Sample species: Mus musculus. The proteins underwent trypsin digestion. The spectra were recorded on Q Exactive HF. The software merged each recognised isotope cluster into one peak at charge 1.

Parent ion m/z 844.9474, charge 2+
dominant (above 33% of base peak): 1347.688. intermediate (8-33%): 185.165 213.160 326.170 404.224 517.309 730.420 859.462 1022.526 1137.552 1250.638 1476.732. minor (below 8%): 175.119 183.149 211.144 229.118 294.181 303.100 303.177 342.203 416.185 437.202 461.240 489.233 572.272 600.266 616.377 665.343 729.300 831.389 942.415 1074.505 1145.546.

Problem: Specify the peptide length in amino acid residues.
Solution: The peptide is 14 residues long.

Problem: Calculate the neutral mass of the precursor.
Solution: 1687.880 Da, which is the difference m/z − 1.00728 multiplied by 2.

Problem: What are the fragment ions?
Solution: 175.119 = y1 +R | 303.177 = y2 +Q | 404.224 = y3 +T | 517.309 = y4 +I | 616.377 = y5 +V | 730.420 = y6 +N | 859.462 = y7 +E | 1022.526 = y8 +Y | 1137.552 = y9 +D | 1250.638 = y10 +L | 1347.688 = y11 +P | 1476.732 = y12 +E | 213.160 = b2 +LV | 342.203 = b3 +E | 665.343 = y11-H2O²⁺ | 185.165 = a2 | 183.149 = PL-CO internal | 211.144 = PL internal | 229.118 = VE internal | 326.170 = VEP internal | 489.233 = PLDY internal

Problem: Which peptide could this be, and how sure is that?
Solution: LVEPLDYENVITQR, secure, 99%

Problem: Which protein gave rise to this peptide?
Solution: Dedicator of cytokinesis protein 11 (Dock11, A2AF47), residues 39 to 52.

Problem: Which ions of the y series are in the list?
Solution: y1, y2, y3, y4, y5, y6, y7, y8, y9, y10, y11 and y12.

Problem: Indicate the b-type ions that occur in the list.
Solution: b2 and b3.